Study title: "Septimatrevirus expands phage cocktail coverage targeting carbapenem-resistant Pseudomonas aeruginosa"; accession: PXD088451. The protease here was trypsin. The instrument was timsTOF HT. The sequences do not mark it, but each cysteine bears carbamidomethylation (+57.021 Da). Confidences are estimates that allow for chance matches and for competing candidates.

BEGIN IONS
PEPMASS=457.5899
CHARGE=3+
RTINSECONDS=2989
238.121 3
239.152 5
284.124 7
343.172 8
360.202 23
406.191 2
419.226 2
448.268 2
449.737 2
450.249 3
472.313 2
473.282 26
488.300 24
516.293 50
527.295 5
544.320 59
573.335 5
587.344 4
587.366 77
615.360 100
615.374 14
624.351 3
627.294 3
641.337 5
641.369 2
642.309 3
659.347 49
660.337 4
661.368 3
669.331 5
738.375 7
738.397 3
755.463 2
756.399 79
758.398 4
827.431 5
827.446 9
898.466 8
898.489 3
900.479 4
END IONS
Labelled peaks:
| m/z | ion |
|---|---|
| 239.15 | b2-NH3 |
| 284.12 | PN[Deamidated]A internal |
| 343.17 | y3-NH3 |
| 360.20 | y3 |
| 449.74 | b8++ |
| 473.28 | y4 |
| 488.30 | a4 |
| 516.29 | b4 |
| 527.30 | y5-NH3 |
| 544.32 | y5 |
| 587.37 | a5 |
| 615.36 | b5 |
| 659.35 | y6 |
| 756.40 | y7 |
| 827.45 | b7 |
Top hit: VRPYVPN[Deamidated]ALANR
Match confidence: 99%
Molecular formula: C61H99N19O17 | Theoretical neutral mass: 1369.7466 Da | Share of listed intensity explained: 83% | Protein: Endolysin (A0A6M4B769) | Position in protein: 83-94 | Order taken from the database: V1-Y4, A10-R12